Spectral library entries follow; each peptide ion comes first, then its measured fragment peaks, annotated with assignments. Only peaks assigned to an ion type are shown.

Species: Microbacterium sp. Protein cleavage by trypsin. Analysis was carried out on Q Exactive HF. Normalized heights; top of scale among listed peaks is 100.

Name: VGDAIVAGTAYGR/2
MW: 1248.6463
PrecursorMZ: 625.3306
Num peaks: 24
129.10 11 a2
136.08 3 Imm-Y
143.12 3 VA-CO internal
157.10 18 b2
157.13 8 AI-CO internal
171.11 3 VA internal
175.12 16 y1
185.13 10 AI internal
232.14 3 y2
244.09 19 GDA internal
272.12 35 b3
284.20 3 AIV internal
315.17 19 a4
329.18 5 VAGT internal
343.16 46 b4
357.18 14 GDAI internal
438.24 3 b5-H2O
456.24 15 b5
567.28 3 y5
695.35 73 y7
794.42 100 y8
907.49 25 y9
978.53 5 y10
1150.57 4 y12
Estimated confidence: confident, 99%

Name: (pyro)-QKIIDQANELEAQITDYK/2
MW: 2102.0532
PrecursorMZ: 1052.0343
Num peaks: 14
147.11 24 y1
240.13 41 b2
310.18 100 y2
335.21 20 b3-H2O
353.22 93 b3
425.20 16 y3
438.31 22 a4
466.30 25 b4
526.25 55 y4
581.33 41 b5
639.33 19 y5
838.43 17 y7
967.47 16 y8
1080.55 16 y9
Estimated confidence: confident, 99%

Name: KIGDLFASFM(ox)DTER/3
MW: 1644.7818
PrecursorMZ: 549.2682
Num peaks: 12
120.08 100 Imm-F
141.10 4 b3-H2O++
175.12 21 y1
286.14 5 IGD internal
405.21 11 y3
414.23 4 b4
520.24 19 y4
527.32 4 b5
603.27 13 y5-CH4SO
667.28 12 y5
674.39 6 b6
901.37 5 y7
Estimated confidence: confident, 99%